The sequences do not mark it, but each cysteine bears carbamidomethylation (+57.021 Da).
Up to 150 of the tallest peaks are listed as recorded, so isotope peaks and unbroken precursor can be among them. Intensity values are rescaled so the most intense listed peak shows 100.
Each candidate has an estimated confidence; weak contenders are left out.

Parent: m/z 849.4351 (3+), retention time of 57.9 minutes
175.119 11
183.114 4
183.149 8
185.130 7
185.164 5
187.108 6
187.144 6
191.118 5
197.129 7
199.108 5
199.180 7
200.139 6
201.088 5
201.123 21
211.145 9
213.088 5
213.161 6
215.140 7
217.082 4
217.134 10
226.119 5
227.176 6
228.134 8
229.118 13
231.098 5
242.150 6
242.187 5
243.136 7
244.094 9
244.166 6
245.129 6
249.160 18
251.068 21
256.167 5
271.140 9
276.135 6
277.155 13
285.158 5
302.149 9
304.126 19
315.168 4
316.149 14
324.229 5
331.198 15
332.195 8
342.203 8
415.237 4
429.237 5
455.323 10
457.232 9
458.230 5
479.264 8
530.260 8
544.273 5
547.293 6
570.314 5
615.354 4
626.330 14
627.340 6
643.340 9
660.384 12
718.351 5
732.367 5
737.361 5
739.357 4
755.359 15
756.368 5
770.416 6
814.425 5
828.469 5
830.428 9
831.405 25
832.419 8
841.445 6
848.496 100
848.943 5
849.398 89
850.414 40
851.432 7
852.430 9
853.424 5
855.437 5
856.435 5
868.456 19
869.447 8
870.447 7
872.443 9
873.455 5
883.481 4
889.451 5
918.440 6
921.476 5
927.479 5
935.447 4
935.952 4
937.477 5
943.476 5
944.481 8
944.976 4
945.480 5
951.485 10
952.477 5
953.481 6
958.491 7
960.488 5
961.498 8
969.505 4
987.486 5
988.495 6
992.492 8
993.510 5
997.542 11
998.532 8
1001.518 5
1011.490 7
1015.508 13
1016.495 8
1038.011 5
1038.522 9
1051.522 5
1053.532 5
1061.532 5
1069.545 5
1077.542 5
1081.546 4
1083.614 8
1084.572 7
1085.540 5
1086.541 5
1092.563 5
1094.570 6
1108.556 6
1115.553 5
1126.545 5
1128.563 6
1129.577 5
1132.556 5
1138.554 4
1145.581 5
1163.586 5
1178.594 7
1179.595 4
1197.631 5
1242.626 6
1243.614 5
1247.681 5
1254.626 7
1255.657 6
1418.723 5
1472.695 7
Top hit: LYVGNIPFGITENLM[Oxidation]IEFFNAK (0.99)
Mods: oxidation on M15
Elemental formula: C120H180N26O33S
Share of listed intensity explained: 22%
Backbone bonds with an ion: 13 of 21
Order not fixed by the main ion series: L1-Y2, V3-N5, P7-G9, T11-E12, N20-K22
Fragment annotation:
  201.123 y2-NH3
  868.456 y7
  249.160 a2
  755.359 y6
  626.330 y5
  277.155 b2
  1015.508 y8
  660.384 b6
  302.149 int. PFG
  643.340 b6-NH3
  271.140 int. VGN
  479.264 y4
  944.481 b9-NH3
  530.260 b5-NH3
  961.498 b9
  332.195 y3
  851.432 y7-NH3
  1472.695 y12
  1128.563 y9
  1242.626 y10
  200.139 y2-H2O
  547.293 b5
  737.361 y6-H2O
  285.158 int. GNI
  1418.723 b13
  1077.542 y19-NH3 2+
  756.368 y6 isotope
  945.480 b9-NH3 isotope
  315.168 y3-NH3
  415.237 b4-H2O
  935.952 y16-NH3 2+ isotope
  935.447 y16-NH3 2+

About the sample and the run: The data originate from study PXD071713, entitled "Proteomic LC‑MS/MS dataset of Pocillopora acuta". The material is from Pocillopora acuta. Recorded for this sample: material: whole larvae (pool of 10); time: planula larva. For digestion, trypsin was used. How were the spectra acquired? On Q Exactive HF, using HCD.